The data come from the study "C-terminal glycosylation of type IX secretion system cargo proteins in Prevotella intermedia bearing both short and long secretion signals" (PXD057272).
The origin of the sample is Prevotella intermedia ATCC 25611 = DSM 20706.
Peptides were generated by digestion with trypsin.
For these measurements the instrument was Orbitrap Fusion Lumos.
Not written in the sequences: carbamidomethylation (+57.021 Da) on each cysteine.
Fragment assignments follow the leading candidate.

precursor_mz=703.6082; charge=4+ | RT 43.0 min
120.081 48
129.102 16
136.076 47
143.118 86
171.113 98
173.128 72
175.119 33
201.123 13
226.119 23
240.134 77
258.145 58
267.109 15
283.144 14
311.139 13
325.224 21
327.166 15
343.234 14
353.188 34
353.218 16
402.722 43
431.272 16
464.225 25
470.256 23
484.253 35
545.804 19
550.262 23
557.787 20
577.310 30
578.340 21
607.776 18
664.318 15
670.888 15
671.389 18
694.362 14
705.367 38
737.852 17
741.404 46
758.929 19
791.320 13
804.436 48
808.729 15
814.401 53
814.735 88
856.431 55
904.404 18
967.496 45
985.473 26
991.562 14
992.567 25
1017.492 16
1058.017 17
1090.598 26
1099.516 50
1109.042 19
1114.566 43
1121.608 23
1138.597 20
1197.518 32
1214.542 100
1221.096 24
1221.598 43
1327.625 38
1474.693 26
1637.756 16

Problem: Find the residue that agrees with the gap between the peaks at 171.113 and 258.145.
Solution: Spacing 87.032 -> serine (S), residue mass 87.032.

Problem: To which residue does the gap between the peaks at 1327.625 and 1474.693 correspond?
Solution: Gap of 147.068 observed, consistent with residue mass 147.068 for phenylalanine (F).

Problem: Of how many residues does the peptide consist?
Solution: A total of 23 residues.

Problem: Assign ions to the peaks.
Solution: y1 (175.119); y3 (431.272); y4 (578.340); y5 (741.404); y6 (856.431); y7 (985.473); y8 (1099.516); y8++ (550.262); y9 (1214.542); y9++ (607.776); y10 (1327.625); y10++ (664.318); y11 (1474.693); y11++ (737.852); y12 (1637.756); y16++ (1058.017); y19++ (1221.096); y19+++ (814.401); b2 (171.113); b3 (258.145); y9-NH3 (1197.518); b3-H2O (240.134); b4-H2O (353.218); a2 (143.118); SI-CO internal (173.128); SI internal (201.123); PQ internal (226.119); YF-CO internal (283.144); YF internal (311.139); PQT internal (327.166); PQTH internal (464.225); PQTHI internal (577.310); PQTHIQ internal (705.367); immonium F (120.081); immonium Y (136.076); y19+++ M+1 (814.735); y19++ M+1 (1221.598)

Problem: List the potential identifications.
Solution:
1) VASIPQTHIQVYFIDNEDYFQKR (confident)

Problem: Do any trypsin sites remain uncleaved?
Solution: Cleavage was missed after K22, for a total of 1.